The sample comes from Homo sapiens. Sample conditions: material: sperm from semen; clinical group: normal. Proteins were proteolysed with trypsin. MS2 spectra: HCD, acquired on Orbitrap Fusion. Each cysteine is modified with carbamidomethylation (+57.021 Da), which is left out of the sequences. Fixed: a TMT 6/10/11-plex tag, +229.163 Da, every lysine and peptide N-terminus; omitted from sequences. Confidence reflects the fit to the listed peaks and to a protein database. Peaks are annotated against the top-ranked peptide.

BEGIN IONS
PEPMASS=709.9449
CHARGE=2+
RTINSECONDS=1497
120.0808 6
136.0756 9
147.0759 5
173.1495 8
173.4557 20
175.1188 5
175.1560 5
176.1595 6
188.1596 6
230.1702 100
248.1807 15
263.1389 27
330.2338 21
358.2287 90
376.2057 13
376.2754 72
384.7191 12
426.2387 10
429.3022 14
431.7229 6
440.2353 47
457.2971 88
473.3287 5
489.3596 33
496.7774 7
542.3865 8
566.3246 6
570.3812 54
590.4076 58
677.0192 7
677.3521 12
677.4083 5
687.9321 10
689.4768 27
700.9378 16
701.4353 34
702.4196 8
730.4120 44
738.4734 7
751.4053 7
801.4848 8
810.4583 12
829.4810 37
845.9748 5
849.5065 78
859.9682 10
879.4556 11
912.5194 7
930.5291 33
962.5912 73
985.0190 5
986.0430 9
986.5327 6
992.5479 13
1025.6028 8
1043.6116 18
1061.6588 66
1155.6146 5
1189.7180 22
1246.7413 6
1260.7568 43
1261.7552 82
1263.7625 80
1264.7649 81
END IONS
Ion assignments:
- 230.1702: tag ion
- 330.2338: a1
- 358.2287: b1
- 376.2754: y1
- 429.3022: a2
- 457.2971: b2
- 489.3596: y2
- 542.3865: a3
- 570.3812: b3
- 590.4076: y3
- 689.4768: y4
- 700.9378: p-H2O(2+)
- 701.4353: p-NH3(2+)
- 702.4196: a4
- 730.4120: b4
- 801.4848: a5
- 829.4810: b5
- 849.5065: y5
- 912.5194: b6-H2O
- 930.5291: b6
- 962.5912: y6
- 1025.6028: b7-H2O
- 1043.6116: b7
- 1061.6588: y7
Peptide: QVICVTLK - confident
PTMs: only the fixed ones | Elemental formula: C58[13C]8H117N13[15N]2O16S | Precursor error: +1.4 ppm | Cleavages seen: 7 of 7 | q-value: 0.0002 | From protein: Parkin coregulated gene protein (PACRG, Q96M98) | Position in protein: 163-170 | Neutral mass: 1417.875 Da